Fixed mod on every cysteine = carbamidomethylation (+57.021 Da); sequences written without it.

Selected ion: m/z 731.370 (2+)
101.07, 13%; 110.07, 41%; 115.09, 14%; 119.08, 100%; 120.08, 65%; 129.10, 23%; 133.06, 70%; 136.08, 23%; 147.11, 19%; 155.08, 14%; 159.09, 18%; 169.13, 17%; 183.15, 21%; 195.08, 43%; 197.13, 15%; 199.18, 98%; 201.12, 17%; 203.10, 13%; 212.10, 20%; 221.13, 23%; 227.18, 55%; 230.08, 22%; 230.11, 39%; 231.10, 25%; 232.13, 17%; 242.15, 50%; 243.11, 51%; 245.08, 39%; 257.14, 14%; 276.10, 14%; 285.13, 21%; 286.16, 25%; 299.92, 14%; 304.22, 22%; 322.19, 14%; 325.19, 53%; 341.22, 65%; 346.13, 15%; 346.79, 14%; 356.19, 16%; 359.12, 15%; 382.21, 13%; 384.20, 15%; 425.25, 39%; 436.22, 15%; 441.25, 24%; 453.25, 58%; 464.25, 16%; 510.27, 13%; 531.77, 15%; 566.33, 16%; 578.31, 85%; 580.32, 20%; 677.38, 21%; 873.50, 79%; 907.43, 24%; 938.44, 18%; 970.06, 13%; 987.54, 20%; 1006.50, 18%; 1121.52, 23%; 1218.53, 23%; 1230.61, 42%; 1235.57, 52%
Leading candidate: ILNDVQDRFEVN (prob. 99%)
PTMs: none
Monoisotopic mass: 1460.7260 Da
Share of listed intensity explained: 29%
Measured neutral mass: 1460.725 Da
Fragment assignments: 101.07 (imm Q) | 120.08 (imm F) | 133.06 (y1) | 199.18 (a2) | 227.18 (b2) | 232.13 (y2) | 341.22 (b3) | 907.43 (y7) | 1006.50 (y8) | 1121.52 (y9) | 1218.53 (y10-NH3) | 1230.61 (b10) | 1235.57 (y10)

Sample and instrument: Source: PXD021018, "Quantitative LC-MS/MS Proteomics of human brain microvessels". Sample source (organism): Homo sapiens. Experimental condition: material: brain microvessels; extract: tryptic peptides (FASP). Enzymatic digestion was performed using trypsin. Fragmentation was carried out by HCD, with Q Exactive HF as the instrument.